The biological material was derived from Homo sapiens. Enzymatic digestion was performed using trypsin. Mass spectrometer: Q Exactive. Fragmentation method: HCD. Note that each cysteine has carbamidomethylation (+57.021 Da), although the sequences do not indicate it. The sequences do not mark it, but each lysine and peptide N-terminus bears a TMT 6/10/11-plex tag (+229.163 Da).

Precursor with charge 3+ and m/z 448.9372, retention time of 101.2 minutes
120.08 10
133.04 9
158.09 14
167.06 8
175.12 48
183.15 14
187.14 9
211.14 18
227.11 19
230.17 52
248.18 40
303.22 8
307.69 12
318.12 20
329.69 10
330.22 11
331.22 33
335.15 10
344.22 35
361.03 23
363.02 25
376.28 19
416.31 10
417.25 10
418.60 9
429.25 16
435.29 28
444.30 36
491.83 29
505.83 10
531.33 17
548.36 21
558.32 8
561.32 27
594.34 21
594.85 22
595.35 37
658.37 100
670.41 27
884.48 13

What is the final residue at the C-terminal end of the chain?
It is arginine (R).

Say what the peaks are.
y1+ 175.12 | y2+ 335.15 | y4+ 561.32 | y5+ 658.37 | y5++ 329.69 | b1+ 331.22 | b2+ 444.30 | b3+ 531.33 | b4++ 344.22 | b7++ 505.83 | y1-NH3+ 158.09 | y2-NH3+ 318.12 | y7-NH3+ 884.48 | b4-NH3+ 670.41 | a1+ 303.22 | a2+ 416.31 | internal-PL-CO 183.15 | internal-PL 211.14 | C(cam) immonium 133.04 | intact tag 230.17

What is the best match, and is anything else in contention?
TISRPLICR
How sure: 99%
Lower-ranked matches: none

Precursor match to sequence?
Against the calculated m/z of 448.9376, the error is -0.9 ppm.

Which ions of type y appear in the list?
y1, y2, y4 and y5.